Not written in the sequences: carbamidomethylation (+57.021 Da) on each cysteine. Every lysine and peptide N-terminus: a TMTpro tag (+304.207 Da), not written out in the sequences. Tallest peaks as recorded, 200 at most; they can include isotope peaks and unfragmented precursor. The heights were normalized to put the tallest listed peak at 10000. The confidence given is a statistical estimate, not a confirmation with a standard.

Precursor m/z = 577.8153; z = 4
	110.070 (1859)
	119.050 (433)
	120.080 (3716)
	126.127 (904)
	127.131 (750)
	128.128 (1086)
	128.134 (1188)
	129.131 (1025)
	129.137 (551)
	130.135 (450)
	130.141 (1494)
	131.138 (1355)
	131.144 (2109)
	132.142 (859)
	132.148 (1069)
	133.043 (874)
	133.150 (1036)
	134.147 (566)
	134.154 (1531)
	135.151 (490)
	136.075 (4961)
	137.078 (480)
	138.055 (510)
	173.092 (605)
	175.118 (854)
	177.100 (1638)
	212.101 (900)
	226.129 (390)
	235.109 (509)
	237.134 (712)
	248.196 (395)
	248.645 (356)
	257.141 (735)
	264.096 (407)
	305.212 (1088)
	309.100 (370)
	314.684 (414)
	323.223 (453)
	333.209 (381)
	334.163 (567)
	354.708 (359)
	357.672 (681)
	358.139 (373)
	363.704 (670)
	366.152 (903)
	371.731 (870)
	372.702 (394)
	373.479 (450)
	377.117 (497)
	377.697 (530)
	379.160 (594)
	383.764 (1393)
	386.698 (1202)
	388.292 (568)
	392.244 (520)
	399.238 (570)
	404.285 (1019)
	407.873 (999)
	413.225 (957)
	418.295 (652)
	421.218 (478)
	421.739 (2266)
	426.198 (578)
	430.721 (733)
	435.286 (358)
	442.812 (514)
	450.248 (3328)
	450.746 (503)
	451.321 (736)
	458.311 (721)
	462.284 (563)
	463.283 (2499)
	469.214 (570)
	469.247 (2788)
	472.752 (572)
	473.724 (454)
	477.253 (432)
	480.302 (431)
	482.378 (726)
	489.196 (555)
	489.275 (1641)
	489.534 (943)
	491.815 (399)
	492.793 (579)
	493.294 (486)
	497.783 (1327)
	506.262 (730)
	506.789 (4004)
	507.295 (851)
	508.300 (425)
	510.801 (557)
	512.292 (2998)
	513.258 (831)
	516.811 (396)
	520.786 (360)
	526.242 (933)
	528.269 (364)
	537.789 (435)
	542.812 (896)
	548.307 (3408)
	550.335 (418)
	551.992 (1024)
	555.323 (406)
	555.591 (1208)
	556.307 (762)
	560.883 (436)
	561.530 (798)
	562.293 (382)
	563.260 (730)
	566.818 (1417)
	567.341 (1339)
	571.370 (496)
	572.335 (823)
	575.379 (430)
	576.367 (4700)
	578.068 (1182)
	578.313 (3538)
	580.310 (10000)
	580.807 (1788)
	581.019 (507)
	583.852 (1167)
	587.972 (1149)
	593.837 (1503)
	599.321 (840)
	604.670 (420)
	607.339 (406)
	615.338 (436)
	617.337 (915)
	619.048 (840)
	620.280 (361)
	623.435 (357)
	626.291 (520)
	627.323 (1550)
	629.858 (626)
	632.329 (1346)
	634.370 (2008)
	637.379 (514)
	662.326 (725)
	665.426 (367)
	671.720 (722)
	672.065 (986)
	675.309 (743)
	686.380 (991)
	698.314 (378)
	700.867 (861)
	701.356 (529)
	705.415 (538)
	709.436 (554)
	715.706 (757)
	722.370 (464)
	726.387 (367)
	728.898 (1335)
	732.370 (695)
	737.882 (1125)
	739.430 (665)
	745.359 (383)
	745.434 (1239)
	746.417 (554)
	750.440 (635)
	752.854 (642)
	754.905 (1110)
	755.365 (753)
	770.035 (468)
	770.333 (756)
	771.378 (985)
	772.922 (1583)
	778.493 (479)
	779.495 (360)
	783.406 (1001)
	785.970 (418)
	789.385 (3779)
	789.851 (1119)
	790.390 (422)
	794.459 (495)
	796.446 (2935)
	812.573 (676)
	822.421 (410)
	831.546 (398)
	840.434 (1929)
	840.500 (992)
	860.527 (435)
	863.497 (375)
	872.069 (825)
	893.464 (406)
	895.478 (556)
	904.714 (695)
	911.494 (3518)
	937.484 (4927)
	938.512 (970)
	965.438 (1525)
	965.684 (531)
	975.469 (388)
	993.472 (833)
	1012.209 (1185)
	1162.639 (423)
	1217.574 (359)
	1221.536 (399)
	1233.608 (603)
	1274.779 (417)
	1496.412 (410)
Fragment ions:
m/z 175.118: y1
m/z 413.225: y3
m/z 512.292: y4
m/z 627.323: y5
m/z 726.387: y6
m/z 363.704: y6^2
m/z 783.406: y7
m/z 840.434: y8
m/z 937.484: y9
m/z 469.247: y9^2
m/z 634.370: b3
m/z 705.415: b4
m/z 421.739: b5^2
m/z 450.248: b6^2
m/z 506.789: b7^2
m/z 580.310: b8^2
m/z 686.380: b10^2
m/z 822.421: y8-H2O
m/z 566.818: y11-NH3^2
m/z 497.783: b7-H2O^2
m/z 212.101: internal-PGG
m/z 426.198: internal-PGGVD
m/z 110.070: imm. H
m/z 305.212: cleaved tag
m/z 126.127: reporter ion
m/z 127.131: reporter ion
m/z 128.128: reporter ion
m/z 128.134: reporter ion
m/z 129.131: reporter ion
m/z 129.137: reporter ion
m/z 130.135: reporter ion
m/z 130.141: reporter ion
m/z 131.138: reporter ion
m/z 131.144: reporter ion
m/z 132.142: reporter ion
m/z 132.148: reporter ion
m/z 133.150: reporter ion
m/z 134.147: reporter ion
m/z 134.154: reporter ion
m/z 135.151: reporter ion
m/z 450.746: b6^2 M+1
m/z 507.295: b7^2 M+1
m/z 580.807: b8^2 M+1
Leading candidate: TIDAHGLM(+15.99)VLPGGVDVHTR (confident, 99%)
PTMs: oxidation on M8
Monoisotopic mass: 2307.2330 Da
Bond coverage: 14 of 18
From protein: Dihydropyrimidinase-related protein 4 (DPYSL4, O14531)
Protein positions: 57-75
Neutral mass: 2307.232 Da
Order taken from the database: T1-D3, V9-L10, H17-T18
Likely interfering peptide: SAIYGFGDQSNLR, charge 3, m/z 577.97; its peaks: b2 463.283, y4 489.275, b3 576.367, y5 617.337, b4 739.430, y7 789.385, b5 796.446, y9 993.472

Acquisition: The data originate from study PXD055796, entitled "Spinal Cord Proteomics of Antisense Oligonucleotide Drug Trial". This sample is of Homo sapiens origin. Recorded for this sample: run type: fraction series; material: spinal cord tissue; extract: high-pH reversed-phase peptide fraction; fraction: 86. The proteins were cleaved with trypsin. The measurements used Orbitrap Astral as the mass spectrometer and HCD for fragmentation.